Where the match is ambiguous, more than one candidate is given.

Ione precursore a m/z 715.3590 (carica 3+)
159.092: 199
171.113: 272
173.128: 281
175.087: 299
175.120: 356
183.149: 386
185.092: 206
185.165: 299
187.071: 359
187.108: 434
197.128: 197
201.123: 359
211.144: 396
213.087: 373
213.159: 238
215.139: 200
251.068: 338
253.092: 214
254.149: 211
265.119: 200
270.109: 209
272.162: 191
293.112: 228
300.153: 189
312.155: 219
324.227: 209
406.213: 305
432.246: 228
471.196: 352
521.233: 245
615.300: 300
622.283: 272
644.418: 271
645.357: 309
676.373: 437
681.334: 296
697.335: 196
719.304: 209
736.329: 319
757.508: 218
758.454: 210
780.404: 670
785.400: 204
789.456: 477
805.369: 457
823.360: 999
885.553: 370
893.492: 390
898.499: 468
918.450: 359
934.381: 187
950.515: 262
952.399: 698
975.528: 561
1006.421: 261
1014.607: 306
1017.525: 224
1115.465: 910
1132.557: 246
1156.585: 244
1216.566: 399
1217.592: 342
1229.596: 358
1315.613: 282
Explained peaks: 406.21 y3, 521.23 y4, 622.28 y5, 736.33 y6, 823.36 y7, 952.40 y8, 1115.47 y9, 645.36 b6, 758.45 b7, 719.30 y6-NH3, 934.38 y8-H2O, 898.50 b9-H2O, 254.15 internal-GIT-H2O, 272.16 internal-GIT, 324.23 internal-PLL
What it could be:
- YGITPLLASIYESNTDC(cam)VK, probability 0.99
Chemical formula: C95H150N22O32S
Monoisotopic mass: 2143.0507 Da
Mass error: +2.1 ppm
Share of listed intensity explained: 27%
Backbone bonds with an ion: 9 of 18
Likely also present: TTPDVIFC(cam)FGFK (2+), giving 300.15 b3, 805.37 y6, 918.45 y7, 1017.53 y8, 1229.60 y10

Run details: Origin (species): Pocillopora acuta. The sample: material: whole larvae (pool of 10); time: stage 4 settler. Proteolysis was carried out with trypsin. Fragmentation was carried out by HCD, with Q Exactive HF as the instrument.